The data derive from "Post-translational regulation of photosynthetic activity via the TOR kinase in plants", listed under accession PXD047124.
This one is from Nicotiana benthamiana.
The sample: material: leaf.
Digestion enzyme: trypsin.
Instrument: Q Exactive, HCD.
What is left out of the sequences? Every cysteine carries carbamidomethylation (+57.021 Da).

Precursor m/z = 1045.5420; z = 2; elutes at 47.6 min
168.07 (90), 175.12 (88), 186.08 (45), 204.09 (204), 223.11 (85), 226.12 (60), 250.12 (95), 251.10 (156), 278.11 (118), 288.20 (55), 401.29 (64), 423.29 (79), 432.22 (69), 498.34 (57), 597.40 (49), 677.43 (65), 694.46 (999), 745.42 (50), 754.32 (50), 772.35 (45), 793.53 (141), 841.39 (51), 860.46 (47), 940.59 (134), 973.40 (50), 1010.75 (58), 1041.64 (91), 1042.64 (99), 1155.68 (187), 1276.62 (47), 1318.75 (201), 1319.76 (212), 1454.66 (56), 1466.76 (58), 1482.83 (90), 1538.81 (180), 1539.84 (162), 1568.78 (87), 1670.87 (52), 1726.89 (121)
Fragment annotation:
y1 +R: 175.12
y2 +L: 288.20
y3 +I: 401.29
y5 +PV: 597.40
y6 +P: 694.46
y7 +V: 793.53
y8 +F: 940.59
y9 +T: 1041.64
y10 +N: 1155.68
y11 +Y: 1318.75
y13 +GY: 1538.81
y15 +GM: 1726.89
b2 +SY: 251.10
b7: 772.35
y6-NH3: 677.43
b7-H2O: 754.32
a2: 223.11
YN-CO internal: 250.12
YN internal: 278.11
PVIL internal: 423.29
y9+i: 1042.64
y11+i: 1319.76
Candidate: SYIGMGYYNTFVPPVILR [very strong]
Modified residues: none | Mass error: -0.6 ppm | Cleavages seen: 13 of 17 | Neutral mass: 2089.069 Da | Residues the ladder does not order: S1-Y2, G4-M5, G6-Y7, P14-V15